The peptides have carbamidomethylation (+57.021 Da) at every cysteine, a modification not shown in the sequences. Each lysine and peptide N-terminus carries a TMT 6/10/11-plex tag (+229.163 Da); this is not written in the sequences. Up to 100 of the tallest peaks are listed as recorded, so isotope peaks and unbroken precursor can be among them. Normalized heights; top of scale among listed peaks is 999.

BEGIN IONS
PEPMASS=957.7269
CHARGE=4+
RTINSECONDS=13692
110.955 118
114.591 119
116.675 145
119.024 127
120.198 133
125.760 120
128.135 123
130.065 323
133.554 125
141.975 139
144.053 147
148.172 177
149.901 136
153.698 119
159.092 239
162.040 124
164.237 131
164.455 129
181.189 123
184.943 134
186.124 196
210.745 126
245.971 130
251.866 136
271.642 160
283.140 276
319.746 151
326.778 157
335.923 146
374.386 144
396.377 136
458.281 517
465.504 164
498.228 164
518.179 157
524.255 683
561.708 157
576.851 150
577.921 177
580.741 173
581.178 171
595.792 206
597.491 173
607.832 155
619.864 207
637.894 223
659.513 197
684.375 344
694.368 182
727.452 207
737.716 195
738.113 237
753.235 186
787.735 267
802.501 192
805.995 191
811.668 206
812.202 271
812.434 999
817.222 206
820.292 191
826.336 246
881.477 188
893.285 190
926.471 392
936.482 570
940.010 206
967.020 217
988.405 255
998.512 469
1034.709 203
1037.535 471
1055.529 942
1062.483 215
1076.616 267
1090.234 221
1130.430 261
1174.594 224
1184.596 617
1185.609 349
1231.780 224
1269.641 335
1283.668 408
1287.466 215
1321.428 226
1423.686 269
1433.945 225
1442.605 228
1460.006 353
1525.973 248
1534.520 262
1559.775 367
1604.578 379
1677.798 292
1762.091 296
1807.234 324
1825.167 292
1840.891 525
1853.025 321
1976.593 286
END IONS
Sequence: LDPEQWGVNVQPYSGSPANFEVFTGLLEPHDR (90%)
Modifications: only the fixed ones; Formula: C171[13C]4H256N43[15N]O53; Precursor mass error: -0.2 ppm; Share of listed intensity explained: 30%; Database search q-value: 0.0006; From protein: Serine hydroxymethyltransferase (MGAL_10B048734, A0A8B6GKD8)
Fragment ions: y4 at 524.255; y8 at 936.482; y9 at 1037.535; y10 at 1184.596; y11 at 1283.668; y13 at 1559.775; b2 at 458.281; b4 at 684.375; b5 at 812.434; b6 at 998.512; b7 at 1055.529; internal PAN at 283.140; immonium W at 159.092; reporter at 128.135; y10 M+1 at 1185.609

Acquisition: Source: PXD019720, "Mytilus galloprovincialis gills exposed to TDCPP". Sample from Mytilus galloprovincialis. Recorded for this sample: run type: fraction series; material: gills; mixed conditions: control, solvent control (acetone) and TDCPP 10 µg/L at 7 and 28 days; extract: high pH reversed-phase peptide fraction; fraction: fraction 6. Peptides were produced with trypsin as the protease. Analysis was carried out on LTQ Orbitrap Elite.